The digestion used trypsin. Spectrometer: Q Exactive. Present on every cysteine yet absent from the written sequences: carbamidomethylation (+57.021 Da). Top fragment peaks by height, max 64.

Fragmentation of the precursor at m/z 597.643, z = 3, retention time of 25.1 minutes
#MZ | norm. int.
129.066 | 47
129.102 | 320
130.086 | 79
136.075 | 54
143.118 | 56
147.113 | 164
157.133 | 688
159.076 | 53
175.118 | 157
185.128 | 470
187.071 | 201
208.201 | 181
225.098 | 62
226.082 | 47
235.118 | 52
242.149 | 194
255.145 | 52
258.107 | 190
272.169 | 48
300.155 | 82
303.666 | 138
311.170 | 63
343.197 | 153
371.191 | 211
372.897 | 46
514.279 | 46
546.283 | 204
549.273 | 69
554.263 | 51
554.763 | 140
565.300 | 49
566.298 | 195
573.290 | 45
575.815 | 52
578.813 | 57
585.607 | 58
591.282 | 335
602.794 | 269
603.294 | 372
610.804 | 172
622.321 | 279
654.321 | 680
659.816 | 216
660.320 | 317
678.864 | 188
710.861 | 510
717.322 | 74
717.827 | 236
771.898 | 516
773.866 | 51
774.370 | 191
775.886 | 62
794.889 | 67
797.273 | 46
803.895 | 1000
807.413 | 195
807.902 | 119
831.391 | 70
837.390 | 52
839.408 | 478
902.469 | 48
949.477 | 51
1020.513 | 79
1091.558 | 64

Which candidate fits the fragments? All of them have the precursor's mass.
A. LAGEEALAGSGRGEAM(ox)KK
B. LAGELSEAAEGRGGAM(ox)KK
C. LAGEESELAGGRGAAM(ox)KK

LAGELSEAAEGRGGAM(ox)KK, option B.

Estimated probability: 0.99
Identified fragments: 129.07 = int. AG | 129.10 = y1-H2O | 130.09 = y1-NH3 | 147.11 = y1 | 157.13 = a2 | 159.08 = int. GE-CO | 185.13 = b2 | 187.07 = int. GE | 242.15 = b3 | 258.11 = int. AGE | 300.16 = int. GEL | 343.20 = a4 | 371.19 = b4 | 546.28 = y11²⁺ | 610.80 = y12²⁺ | 622.32 = y13-CH4SO²⁺ | 654.32 = y13²⁺ | 678.86 = y14-CH4SO²⁺ | 710.86 = y14²⁺ | 771.90 = y16-CH4SO²⁺ | 794.89 = y16-H2O²⁺ | 803.90 = y16²⁺ | 807.41 = y17-CH4SO²⁺ | 839.41 = y17²⁺ | 949.48 = y9 | 1020.51 = y10 | 1091.56 = y11